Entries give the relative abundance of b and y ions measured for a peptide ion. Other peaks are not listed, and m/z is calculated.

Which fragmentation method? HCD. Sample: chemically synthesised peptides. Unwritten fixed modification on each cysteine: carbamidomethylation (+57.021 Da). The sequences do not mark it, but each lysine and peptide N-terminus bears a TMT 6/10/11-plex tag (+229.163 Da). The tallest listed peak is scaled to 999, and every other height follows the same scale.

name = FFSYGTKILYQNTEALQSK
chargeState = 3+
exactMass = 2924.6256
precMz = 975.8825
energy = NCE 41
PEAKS
1410.743 ... 30 (y10)
1402.813 ... 50 (b8)
1289.729 ... 110 (b7)
1247.679 ... 90 (y9)
1119.621 ... 70 (y8)
1005.578 ... 60 (y7)
961.035 ... 60 (b12^2+)
932.472 ... 260 (b6)
904.013 ... 50 (b11^2+)
839.984 ... 60 (b10^2+)
831.424 ... 330 (b5)
774.402 ... 250 (b4)
758.452 ... 250 (b9^2+)
704.450 ... 230 (y4)
701.910 ... 290 (b8^2+)
645.368 ... 629 (b7^2+)
611.339 ... 539 (b3)
591.366 ... 380 (y3)
524.307 ... 529 (b2)
463.308 ... 639 (y2)
377.239 ... 999 (b1)
376.276 ... 519 (y1)

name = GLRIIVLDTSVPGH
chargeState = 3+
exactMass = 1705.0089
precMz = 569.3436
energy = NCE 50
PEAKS
1109.724 ... 70 (b8)
881.613 ... 30 (b6)
782.545 ... 20 (b5)
669.461 ... 20 (b4)
605.890 ... 20 (b9^2+)
556.377 ... 80 (b3)
555.366 ... 380 (b8^2+)
497.852 ... 50 (b7^2+)
441.310 ... 100 (b6^2+)
400.276 ... 70 (b2)
391.776 ... 90 (b5^2+)
335.234 ... 30 (b4^2+)
310.151 ... 120 (y3)
287.192 ... 30 (b1)
278.692 ... 110 (b3^2+)
213.098 ... 320 (y2)
156.077 ... 999 (y1)

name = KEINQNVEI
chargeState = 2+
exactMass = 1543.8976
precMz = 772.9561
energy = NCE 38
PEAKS
1185.699 ... 40 (b6)
1071.656 ... 20 (b5)
943.598 ... 50 (b4)
829.555 ... 30 (b3)
716.471 ... 40 (b2)
707.409 ... 170 (b8^2+)
642.887 ... 230 (b7^2+)
593.353 ... 999 (b6^2+)
587.428 ... 40 (b1)
536.332 ... 350 (b5^2+)
472.302 ... 120 (b4^2+)

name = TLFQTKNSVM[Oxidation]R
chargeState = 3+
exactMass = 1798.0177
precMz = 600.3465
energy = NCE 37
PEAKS
820.477 ... 135 (b5)
812.960 ... 162 (b10^2+)
739.443 ... 675 (b9^2+)
734.911 ... 54 (y10^2+)
719.429 ... 297 (b4)
689.908 ... 999 (b8^2+)
678.369 ... 54 (y9^2+)
646.392 ... 918 (b7^2+)
591.370 ... 540 (b3)
589.371 ... 594 (b6^2+)
444.302 ... 567 (b2)
331.218 ... 513 (b1)
175.119 ... 783 (y1)

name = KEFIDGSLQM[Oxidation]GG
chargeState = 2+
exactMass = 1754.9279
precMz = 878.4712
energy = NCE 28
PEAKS
1476.846 ... 50 (b9)
1348.788 ... 100 (b8)
1235.704 ... 110 (b7)
1148.672 ... 40 (b6)
1091.650 ... 240 (b5)
976.623 ... 80 (b4)
863.539 ... 60 (b3)
840.955 ... 140 (b11^2+)
812.444 ... 350 (b10^2+)
780.319 ... 10 (y8)
738.927 ... 999 (b9^2+)
716.471 ... 70 (b2)
674.897 ... 310 (b8^2+)
665.292 ... 80 (y7)
618.355 ... 270 (b7^2+)
587.428 ... 50 (b1)
574.839 ... 40 (b6^2+)
521.239 ... 30 (y5)
408.155 ... 100 (y4)
280.096 ... 250 (y3)
133.061 ... 10 (y2)

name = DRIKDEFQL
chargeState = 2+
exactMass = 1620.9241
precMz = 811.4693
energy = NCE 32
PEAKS
1362.778 ... 20 (b7)
1277.741 ... 20 (y8)
1215.710 ... 20 (b6)
1121.640 ... 30 (y7)
1086.667 ... 10 (b5)
1008.556 ... 20 (y6)
745.922 ... 430 (b8^2+)
681.893 ... 130 (b7^2+)
639.374 ... 310 (y8^2+)
608.359 ... 200 (b6^2+)
543.837 ... 999 (b5^2+)
501.298 ... 30 (b2)
486.324 ... 60 (b4^2+)
345.197 ... 70 (b1)
260.160 ... 20 (y2)

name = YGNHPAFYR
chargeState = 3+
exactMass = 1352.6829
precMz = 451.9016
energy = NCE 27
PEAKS
701.357 ... 420 (b4)
653.341 ... 929 (y5)
590.293 ... 20 (b8^2+)
564.298 ... 789 (b3)
556.288 ... 360 (y4)
508.761 ... 40 (b7^2+)
485.251 ... 260 (y3)
481.236 ... 10 (y8^2+)
450.255 ... 40 (b2)
435.227 ... 50 (b6^2+)
399.708 ... 20 (b5^2+)
395.703 ... 40 (y6^2+)
393.234 ... 20 (b1)
351.182 ... 270 (b4^2+)
338.182 ... 40 (y2)
327.174 ... 999 (y5^2+)
175.119 ... 80 (y1)